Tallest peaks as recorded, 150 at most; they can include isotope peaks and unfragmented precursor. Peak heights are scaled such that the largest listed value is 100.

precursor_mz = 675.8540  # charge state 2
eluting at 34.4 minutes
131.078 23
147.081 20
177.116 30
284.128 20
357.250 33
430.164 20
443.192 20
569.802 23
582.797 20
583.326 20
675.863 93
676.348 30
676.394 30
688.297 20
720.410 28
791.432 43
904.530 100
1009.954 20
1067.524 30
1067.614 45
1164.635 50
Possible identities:
  WPYIATDFPLK	99%
PTMs: none; Chemical formula: C68H95N13O16; Bond coverage: 6 of 10; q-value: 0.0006; Protein match: Peptidase M60 domain-containing protein (X801_06948, A0A1S8WRW9); Residues: 508-518; Species: Opisthorchis viverrini; Neutral mass: 1349.693 Da; Stretches of unproven order: T6-F8, P9-K11
Ion assignments:
y3	357.250
y6	720.410
y7	791.432
y8	904.530
y9	1067.614
y10	1164.635
y10++	582.797
b2	284.128
prec++	675.863

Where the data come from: The analysed material came from Opisthorchis viverrini. Digest: trypsin. Acquisition was done on TripleTOF 6600.